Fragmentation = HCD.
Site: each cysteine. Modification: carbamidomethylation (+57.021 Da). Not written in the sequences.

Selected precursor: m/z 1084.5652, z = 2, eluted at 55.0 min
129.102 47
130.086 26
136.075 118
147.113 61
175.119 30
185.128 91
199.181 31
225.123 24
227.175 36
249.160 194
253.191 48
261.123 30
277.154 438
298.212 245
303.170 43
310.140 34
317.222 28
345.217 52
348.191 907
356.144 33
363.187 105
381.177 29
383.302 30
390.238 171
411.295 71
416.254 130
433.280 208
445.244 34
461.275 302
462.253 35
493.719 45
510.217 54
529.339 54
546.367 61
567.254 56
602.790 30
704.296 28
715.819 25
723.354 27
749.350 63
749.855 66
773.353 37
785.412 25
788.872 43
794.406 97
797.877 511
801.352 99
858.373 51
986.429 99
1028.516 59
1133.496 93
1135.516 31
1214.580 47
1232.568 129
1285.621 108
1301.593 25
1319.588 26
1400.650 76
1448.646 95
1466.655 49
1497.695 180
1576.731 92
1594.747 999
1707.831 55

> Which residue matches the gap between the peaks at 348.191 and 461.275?
The difference is 113.084, which corresponds to leucine or isoleucine (L/I), residue mass 113.084.

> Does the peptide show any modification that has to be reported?
None to report.

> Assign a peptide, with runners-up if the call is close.
YLALLPPDAEGPHGQFVSEK 0.90

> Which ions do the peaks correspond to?
y1: 147.113
y3: 363.187
y4: 462.253
y7: 794.406
y9: 1028.516
y11: 1214.580
y12: 1285.621
y13: 1400.650
y14: 1497.695
y14(2+): 749.350
y15: 1594.747
y15(2+): 797.877
y16: 1707.831
b2: 277.154
b3: 348.191
b4: 461.275
y1-H2O: 129.102
y1-NH3: 130.086
y15-H2O: 1576.731
y15-H2O(2+): 788.872
a2: 249.160
a4: 433.280
internal LA: 185.128
internal LL-CO: 199.181
internal LL: 227.175
internal LAL: 298.212
internal PPD: 310.140
internal PPDA: 381.177
internal LALL: 411.295
internal PPDAE: 510.217
Y immonium: 136.075
y14(2+) isotope: 749.855

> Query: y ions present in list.
y1, y3, y4, y7, y9, y11, y12, y13, y14, y15 and y16.

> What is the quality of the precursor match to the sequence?
Error in ppm: +9.6 (calculated m/z 1084.5548).

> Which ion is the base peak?
The annotation at m/z 1594.747 is y15, which stands for the last 15 residues (PPDAEGPHGQFVSEK), charge 1+.

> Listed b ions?
b2, b3 and b4.